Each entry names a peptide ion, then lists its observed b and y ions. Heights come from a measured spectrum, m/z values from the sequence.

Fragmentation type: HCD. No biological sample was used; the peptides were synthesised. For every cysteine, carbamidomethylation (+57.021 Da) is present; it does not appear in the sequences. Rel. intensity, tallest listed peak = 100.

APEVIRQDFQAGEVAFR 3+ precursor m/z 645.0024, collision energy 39
169.0972:43 (b2)
175.1190:65 (y1)
246.6501:1 (y4^2)
298.1397:30 (b3)
311.1714:2 (y5^2)
322.1874:15 (y2)
393.2245:40 (y3)
397.2082:10 (b4)
455.2431:6 (b8^2)
492.2929:64 (y4)
510.2922:1 (b5)
528.7773:1 (b9^2)
592.8066:2 (b10^2)
621.3355:19 (y5)
666.3933:4 (b6)
678.3569:100 (y6)
712.3575:14 (y12^2)
749.3940:100 (y7)
768.8995:33 (y13^2)
794.4519:2 (b7)
818.4337:53 (y14^2)
877.4526:25 (y8)
882.9550:69 (y15^2)
909.4789:37 (b8)
931.4814:14 (y16^2)
1024.5210:27 (y9)
1056.5472:9 (b9)
1139.5480:9 (y10)
1184.6058:3 (b10)
1255.6429:1 (b11)
1267.6066:9 (y11)

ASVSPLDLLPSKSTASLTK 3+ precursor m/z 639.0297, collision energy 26
159.0764:9 (b2)
248.1605:1 (y2)
258.1448:4 (b3)
345.1768:11 (b4)
510.2902:6 (y10^2)
566.8323:2 (y11^2)
623.3743:3 (y12^2)
680.8878:6 (y13^2)
707.3934:2 (y7)
737.4298:5 (y14^2)
785.9562:97 (y15^2)
829.4722:100 (y16^2)
879.0064:35 (y17^2)
922.5204:8 (y9)
1019.5732:18 (y10)
1132.6572:3 (y11)

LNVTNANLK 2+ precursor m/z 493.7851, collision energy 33
147.1128:29 (y1)
228.1343:99 (b2)
260.1969:12 (y2)
280.1635:2 (y5^2)
327.2027:7 (b3)
374.2398:19 (y3)
428.2504:7 (b4)
445.2769:19 (y4)
542.2933:9 (b5)
559.3198:49 (y5)
613.3304:7 (b6)
660.3675:100 (y6)
727.3734:3 (b7)
759.4359:65 (y7)
873.4789:43 (y8)

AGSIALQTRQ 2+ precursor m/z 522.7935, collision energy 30
129.0659:3 (b2)
147.0764:5 (y1)
216.0979:16 (b3)
303.1775:5 (y2)
329.1819:8 (b4)
400.2191:5 (b5)
404.2252:19 (y3)
449.7589:4 (b9^2)
487.2749:3 (y9^2)
532.2838:42 (y4)
645.3679:63 (y5)
716.4050:100 (y6)
829.4890:7 (y7)
898.5105:5 (b9)
916.5211:4 (y8)

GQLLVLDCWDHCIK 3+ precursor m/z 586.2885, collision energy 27
147.1128:7 (y1)
186.0873:92 (b2)
260.1969:3 (y2)
299.1714:32 (b3)
412.2554:4 (b4)
420.2275:7 (y3)
509.7153:13 (y7^2)
511.3239:2 (b5)
557.2864:9 (y4)
567.2288:22 (y8^2)
623.7708:71 (y9^2)
672.3134:8 (y5)
673.3050:100 (y10^2)
729.8470:94 (y11^2)
786.3891:91 (y12^2)
858.3927:6 (y6)
1018.4233:7 (y7)
1133.4503:16 (y8)
1246.5343:13 (y9)
1345.6028:4 (y10)